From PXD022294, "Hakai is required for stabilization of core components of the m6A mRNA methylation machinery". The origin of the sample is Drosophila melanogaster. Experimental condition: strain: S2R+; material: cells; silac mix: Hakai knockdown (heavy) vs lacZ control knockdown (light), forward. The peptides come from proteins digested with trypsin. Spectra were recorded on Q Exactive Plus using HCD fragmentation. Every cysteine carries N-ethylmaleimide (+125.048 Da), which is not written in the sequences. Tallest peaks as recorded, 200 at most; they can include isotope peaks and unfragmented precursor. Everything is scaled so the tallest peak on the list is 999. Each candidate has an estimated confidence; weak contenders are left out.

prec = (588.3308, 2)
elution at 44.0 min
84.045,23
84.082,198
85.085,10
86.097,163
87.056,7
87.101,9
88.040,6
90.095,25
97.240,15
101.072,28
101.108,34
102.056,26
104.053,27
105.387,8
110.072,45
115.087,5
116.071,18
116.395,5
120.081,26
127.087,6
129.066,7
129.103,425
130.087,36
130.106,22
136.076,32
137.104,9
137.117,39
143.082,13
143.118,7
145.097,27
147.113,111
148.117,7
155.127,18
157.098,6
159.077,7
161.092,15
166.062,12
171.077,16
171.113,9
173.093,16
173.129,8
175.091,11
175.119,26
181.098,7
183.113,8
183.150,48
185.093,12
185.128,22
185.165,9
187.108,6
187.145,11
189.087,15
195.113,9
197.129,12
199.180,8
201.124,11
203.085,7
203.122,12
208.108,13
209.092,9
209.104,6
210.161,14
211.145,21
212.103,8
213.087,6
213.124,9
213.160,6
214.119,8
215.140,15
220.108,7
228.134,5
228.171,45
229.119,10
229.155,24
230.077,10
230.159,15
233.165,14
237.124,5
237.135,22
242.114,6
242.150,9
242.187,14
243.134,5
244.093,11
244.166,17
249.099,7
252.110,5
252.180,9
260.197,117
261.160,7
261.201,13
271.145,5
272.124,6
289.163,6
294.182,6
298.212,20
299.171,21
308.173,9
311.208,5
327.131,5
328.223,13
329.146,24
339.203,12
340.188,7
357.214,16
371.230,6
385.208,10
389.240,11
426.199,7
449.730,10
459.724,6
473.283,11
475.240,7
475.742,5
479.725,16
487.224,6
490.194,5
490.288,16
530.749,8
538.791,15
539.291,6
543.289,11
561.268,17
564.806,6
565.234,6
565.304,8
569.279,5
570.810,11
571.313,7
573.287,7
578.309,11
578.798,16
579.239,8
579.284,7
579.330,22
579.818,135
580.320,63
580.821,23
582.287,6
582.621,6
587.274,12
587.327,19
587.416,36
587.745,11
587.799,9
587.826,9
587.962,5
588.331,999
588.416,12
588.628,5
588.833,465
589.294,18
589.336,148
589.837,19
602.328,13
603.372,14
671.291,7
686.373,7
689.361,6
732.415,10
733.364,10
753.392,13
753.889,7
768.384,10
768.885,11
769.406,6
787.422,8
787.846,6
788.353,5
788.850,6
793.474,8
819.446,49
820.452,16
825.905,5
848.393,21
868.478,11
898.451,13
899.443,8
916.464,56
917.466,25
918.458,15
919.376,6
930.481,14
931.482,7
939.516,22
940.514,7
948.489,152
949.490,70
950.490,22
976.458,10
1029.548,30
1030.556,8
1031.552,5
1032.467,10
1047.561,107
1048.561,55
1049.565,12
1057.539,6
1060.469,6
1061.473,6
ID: KVESELTELK
Estimated probability: 99%
Other candidates: none
Mods: none | Monoisotopic mass: 1174.6445 Da | Mass error: +2.1 ppm | Backbone bonds with an ion: 9 of 9 | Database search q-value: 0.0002 | Measured neutral mass: 1174.647 Da
Identified fragments: immonium E-H2O 84.045, immonium K-NH3 84.082, immonium K-NH3 13C 85.085, immonium L/I 86.097, immonium L/I 13C 87.101, a1 101.108, immonium E 102.056, y1-H2O 129.103, y1-NH3 130.087, y1-H2O 13C 130.106, y1 147.113, y1 13C 148.117, internal LT-CO 187.145, internal LT-H2O 197.129, internal VE-CO 201.124, b2-H2O 210.161, b2-NH3 211.145, internal LT 215.140, b2 228.171, internal VE 229.119, y2-H2O 242.187, internal EL 243.134, y2 260.197, y2 13C 261.201, b3-H2O 339.203, b3-NH3 340.188, b3 357.214, y3-H2O 371.230, b7-H2O(2+) 385.208, y3 389.240, b8-H2O(2+) 449.730, y4 490.288, b5 573.287, precursor-H2O(2+) 579.330, precursor-NH3(2+) 579.818, precursor-NH3(2+) 13C 580.320, precursor-NH3(2+) 13C2 580.821, precursor(2+) 588.331, precursor(2+) 13C 588.833, precursor(2+) 13C2 589.336, precursor(2+) 13C3 589.837, y5 603.372, b6 686.373, y6 732.415, b7-H2O 769.406, b7 787.422, y7 819.446, y7 13C 820.452, b8-H2O 898.451, b8-NH3 899.443, b8 916.464, b8 13C 917.466, y8-H2O 930.481, y8-H2O 13C 931.482, y8 948.489, y8 13C 949.490, y8 13C2 950.490, b9 1029.548, b9 13C 1030.556, b9 13C2 1031.552, y9 1047.561, y9 13C 1048.561, y9 13C2 1049.565